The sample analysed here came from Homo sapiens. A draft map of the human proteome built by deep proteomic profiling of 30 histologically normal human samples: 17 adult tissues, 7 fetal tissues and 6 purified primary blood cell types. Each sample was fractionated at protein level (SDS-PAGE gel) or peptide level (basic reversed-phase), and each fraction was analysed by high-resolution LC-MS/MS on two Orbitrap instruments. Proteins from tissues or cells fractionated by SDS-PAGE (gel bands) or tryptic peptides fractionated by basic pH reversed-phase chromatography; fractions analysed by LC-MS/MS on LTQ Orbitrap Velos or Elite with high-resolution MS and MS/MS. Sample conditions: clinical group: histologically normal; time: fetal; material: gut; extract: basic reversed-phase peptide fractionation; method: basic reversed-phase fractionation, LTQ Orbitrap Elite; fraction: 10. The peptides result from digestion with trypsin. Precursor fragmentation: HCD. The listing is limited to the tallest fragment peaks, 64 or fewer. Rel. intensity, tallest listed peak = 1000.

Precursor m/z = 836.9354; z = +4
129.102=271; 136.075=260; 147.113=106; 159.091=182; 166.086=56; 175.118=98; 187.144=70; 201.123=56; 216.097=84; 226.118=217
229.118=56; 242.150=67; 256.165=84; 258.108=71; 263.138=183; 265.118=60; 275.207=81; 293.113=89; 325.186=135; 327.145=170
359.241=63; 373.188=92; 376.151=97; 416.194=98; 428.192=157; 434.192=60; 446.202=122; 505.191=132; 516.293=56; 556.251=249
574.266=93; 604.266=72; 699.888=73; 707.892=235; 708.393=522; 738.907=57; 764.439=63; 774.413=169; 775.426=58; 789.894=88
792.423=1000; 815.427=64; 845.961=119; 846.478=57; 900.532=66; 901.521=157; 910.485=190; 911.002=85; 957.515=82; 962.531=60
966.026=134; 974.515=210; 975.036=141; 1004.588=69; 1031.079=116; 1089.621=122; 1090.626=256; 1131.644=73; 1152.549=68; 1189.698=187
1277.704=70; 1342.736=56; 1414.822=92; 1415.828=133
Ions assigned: 129.102 -> y1-H2O, 136.075 -> Y immonium, 147.113 -> y1, 275.207 -> y2, 738.907 -> y13²⁺, 845.961 -> y15²⁺, 910.485 -> y16²⁺, 974.515 -> y17²⁺
Candidates, best first: {"IGITNYEEYSLIQETIEEKKEEGTGTLKK picked at isotope +1": "90%"}
Modified residues: none
Chemical formula: C147H239N35O53
Theoretical neutral mass: 3342.7082 Da
Intensity explained: 15%
Backbone bonds with an ion: 6 of 28
From protein: Talin-2 (TLN2, Q9Y4G6)
Residues: 121-149
Order not shown by the fragments: I1-I12, T15-I16, E17-L27